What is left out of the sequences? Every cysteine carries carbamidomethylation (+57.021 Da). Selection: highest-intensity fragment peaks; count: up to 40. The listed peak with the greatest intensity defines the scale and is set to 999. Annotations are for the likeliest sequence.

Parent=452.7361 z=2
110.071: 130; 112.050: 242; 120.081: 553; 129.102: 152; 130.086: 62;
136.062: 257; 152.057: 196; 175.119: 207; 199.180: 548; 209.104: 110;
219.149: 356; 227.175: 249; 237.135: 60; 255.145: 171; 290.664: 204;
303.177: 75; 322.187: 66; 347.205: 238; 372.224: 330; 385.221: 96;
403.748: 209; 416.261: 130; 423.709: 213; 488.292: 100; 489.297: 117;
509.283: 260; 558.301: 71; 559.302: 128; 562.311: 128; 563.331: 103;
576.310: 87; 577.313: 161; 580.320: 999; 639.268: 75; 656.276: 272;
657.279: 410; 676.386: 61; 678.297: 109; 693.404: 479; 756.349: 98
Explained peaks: y6+ at 678.297 | b2+ +IL at 227.175 | y1-H2O+ at 129.102 | y1-NH3+ at 130.086 | y4-H3PO4+ at 372.224 | y5-H3PO4+ at 509.283 | y5-H3PO4++ at 255.145 | y6-H3PO4+ at 580.320 | y6-H3PO4++ at 290.664 | y7-H3PO4+ at 693.404 | y7-H3PO4++ at 347.205 | a2+ at 199.180 | precursor-H3PO4++ at 403.748 | internal-AH at 209.104 | internal-HV at 237.135 | internal-LAH at 322.187 | imm(H) at 110.071
Assignment: ILAHVS[+79.9663]GK
Confidence: 99%
Mods: phosphorylation on S6
Mass error: -0.3 ppm
Matched intensity: 51%
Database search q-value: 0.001
Protein match: Translation initiation factor IF-1 (infA, T0BYS3)
Residues: 32-39
Neutral mass: 903.458 Da
Order not shown by the fragments: A3-K8

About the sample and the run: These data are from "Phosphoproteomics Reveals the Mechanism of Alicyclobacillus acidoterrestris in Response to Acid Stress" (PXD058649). Source organism: Alicyclobacillus acidoterrestris. Experimental condition: material: cells; medium: AAM medium. The protease here was trypsin. Tandem mass spectra were obtained on Q Exactive HF by means of HCD fragmentation.